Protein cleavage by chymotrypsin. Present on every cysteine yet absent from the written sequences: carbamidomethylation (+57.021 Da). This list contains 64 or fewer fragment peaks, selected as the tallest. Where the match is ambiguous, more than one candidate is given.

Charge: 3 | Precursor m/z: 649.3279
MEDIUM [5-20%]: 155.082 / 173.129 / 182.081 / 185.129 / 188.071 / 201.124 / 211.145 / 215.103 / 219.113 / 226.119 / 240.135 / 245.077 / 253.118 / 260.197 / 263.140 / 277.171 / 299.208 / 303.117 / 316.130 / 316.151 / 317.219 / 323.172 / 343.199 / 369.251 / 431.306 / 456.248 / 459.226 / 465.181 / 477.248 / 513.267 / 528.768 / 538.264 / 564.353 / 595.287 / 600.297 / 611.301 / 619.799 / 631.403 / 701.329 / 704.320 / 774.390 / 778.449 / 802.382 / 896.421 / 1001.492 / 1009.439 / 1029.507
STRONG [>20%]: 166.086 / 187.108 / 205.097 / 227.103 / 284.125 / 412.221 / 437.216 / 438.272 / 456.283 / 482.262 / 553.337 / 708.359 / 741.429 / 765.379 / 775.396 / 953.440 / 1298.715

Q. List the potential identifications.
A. DVKLPPQNTGMGPEKTSF
Est. probability: 99%

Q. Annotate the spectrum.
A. 166.086 [y1] | 187.108 [a2] | 215.103 [b2] | 253.118 [y2] | 277.171 [b5++] | 284.125 [int. GPE] | 323.172 [int. PPQ] | 343.199 [b3] | 412.221 [int. GPEK] | 437.216 [int. PPQN] | 438.272 [b4-H2O] | 456.248 [int. PEKT] | 456.283 [b4] | 482.262 [y4] | 538.264 [int. PPQNT] | 553.337 [b5] | 595.287 [int. PPQNTG] | 611.301 [y5] | 708.359 [y6] | 765.379 [y7] | 778.449 [b7] | 896.421 [y8] | 953.440 [y9]